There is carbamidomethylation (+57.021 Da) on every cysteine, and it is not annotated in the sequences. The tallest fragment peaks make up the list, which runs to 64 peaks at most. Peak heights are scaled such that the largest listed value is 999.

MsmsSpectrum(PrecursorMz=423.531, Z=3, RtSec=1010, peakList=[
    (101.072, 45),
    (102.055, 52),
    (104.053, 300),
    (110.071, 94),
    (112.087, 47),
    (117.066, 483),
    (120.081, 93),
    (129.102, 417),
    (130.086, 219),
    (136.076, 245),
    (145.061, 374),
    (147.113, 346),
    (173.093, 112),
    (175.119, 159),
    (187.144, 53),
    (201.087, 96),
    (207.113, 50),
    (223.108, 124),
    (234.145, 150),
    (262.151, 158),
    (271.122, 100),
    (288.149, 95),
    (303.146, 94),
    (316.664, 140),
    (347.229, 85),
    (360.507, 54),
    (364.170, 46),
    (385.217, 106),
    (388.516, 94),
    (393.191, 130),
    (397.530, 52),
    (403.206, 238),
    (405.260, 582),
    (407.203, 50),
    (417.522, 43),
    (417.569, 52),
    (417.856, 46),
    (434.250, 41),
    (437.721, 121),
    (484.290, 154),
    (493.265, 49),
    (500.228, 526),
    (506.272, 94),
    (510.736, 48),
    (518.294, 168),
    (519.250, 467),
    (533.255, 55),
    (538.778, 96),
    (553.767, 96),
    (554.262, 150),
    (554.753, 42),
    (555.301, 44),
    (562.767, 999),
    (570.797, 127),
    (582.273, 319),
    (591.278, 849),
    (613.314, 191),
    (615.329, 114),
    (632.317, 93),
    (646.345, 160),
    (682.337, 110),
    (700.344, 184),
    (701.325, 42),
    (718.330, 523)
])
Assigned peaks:
m/z 175.119: y1
m/z 262.151: y2
m/z 393.191: y3
m/z 718.330: y6
m/z 437.721: y7(2+)
m/z 519.250: y8(2+)
m/z 562.767: y9(2+)
m/z 591.278: y10(2+)
m/z 145.061: b2
m/z 510.736: y8-17(2+)
m/z 553.767: y9-18(2+)
m/z 582.273: y10-18(2+)
m/z 117.066: a2
m/z 417.856: parent-17(3+)
m/z 407.203: int. SYR
m/z 104.053: immonium M
m/z 112.087: immonium R-17
m/z 136.076: immonium Y
Match: SGSYRPNNMSR, 0.99
PTMs: none; Calculated mass: 1267.5728 Da; Explained intensity: 47%; Cleavages seen: 8 of 10; Protein: Chromodomain-helicase-DNA-binding protein 2 (CHD2, O14647); Protein's organism: Homo sapiens; Observed mass: 1267.571 Da

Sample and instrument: The origin of the sample is Homo sapiens. Sample conditions: strain: U2OS; extract: His10-SUMO-2 conjugate purification (denaturing). Digested with trypsin. The data were collected using HCD fragmentation.